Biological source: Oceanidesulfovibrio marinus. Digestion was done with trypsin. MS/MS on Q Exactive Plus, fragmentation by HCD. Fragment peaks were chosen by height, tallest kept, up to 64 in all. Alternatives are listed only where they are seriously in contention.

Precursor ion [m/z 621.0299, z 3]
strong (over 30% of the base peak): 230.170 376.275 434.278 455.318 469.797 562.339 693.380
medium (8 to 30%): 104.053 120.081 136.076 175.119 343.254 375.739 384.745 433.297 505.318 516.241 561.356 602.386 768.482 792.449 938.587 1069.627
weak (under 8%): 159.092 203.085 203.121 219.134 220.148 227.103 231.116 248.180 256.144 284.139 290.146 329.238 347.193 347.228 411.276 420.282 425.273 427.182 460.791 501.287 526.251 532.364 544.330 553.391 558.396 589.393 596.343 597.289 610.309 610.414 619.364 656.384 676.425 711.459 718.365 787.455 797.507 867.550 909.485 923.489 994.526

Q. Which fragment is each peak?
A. 562.339: y3, 693.380: y4, 376.275: y1, 230.170: tag ion, 768.482: b6, 938.587: b8, 104.053: Imm-M, 505.318: y2, 792.449: y5, 1069.627: b9, 343.254: b1, 867.550: b7, 923.489: y6, 711.459: b5, 553.391: b3, 544.330: y3-H2O, 994.526: y7, 610.414: b4, 347.193: y4++

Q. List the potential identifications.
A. [+229.1629]-IPLGTGVAMVMGEK[+229.1629] - 99%

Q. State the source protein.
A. S-adenosylmethionine:tRNA ribosyltransferase-isomerase (queA, A0A6P1ZJU4), residues 122 to 135.